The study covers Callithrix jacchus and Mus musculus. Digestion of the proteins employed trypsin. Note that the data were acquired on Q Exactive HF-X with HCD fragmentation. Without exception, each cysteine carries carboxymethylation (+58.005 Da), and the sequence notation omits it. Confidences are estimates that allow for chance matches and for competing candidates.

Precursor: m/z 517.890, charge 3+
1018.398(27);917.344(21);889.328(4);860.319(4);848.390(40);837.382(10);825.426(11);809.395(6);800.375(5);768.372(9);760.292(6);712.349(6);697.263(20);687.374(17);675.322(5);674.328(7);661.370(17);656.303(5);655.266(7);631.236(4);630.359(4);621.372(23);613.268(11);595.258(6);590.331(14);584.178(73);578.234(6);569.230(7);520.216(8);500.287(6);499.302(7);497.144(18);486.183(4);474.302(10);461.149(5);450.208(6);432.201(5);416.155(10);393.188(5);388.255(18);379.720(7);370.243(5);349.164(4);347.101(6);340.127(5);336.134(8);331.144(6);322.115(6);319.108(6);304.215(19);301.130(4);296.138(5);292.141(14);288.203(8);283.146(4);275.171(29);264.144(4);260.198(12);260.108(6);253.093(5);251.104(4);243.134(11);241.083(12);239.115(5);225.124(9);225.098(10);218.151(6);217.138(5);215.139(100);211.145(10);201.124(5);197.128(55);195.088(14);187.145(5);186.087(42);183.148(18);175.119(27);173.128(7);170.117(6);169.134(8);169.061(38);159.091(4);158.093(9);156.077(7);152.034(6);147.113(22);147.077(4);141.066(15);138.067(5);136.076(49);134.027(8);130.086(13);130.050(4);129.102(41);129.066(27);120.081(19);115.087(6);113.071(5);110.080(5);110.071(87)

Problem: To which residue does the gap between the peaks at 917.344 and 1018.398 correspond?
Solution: Here the gap is 101.054, a match for threonine (T) with its residue mass of 101.048.

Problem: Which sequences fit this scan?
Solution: ELPGHTGYLSCCR
Confidence in the match: 99%

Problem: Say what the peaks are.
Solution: 175.12 [y1] | 336.13 [y2] | 497.14 [y3] | 584.18 [y4] | 697.26 [y5] | 860.32 [y6] | 917.34 [y7] | 1018.40 [y8] | 578.23 [y9^2] | 655.27 [y11^2] | 243.13 [b2] | 158.09 [y1-NH3] | 319.11 [y2-NH3] | 340.13 [y5-H2O^2] | 569.23 [y9-H2O^2] | 225.12 [b2-H2O] | 674.33 [b7-H2O] | 837.38 [b8-H2O] | 215.14 [a2] | 292.14 [internal PGH] | 393.19 [internal PGHT] | 450.21 [internal PGHTG] | 613.27 [internal PGHTGY] | 110.07 [imm H] | 136.08 [imm Y]
Probably co-isolated: DHSYQEEAAMQLK, charge 3, m/z 517.24; its peaks: 147.11 [y1] | 253.09 [b2] | 260.20 [y2] | 388.26 [y3] | 590.33 [y5] | 661.37 [y6] | 760.29 [b6] | 889.33 [b7]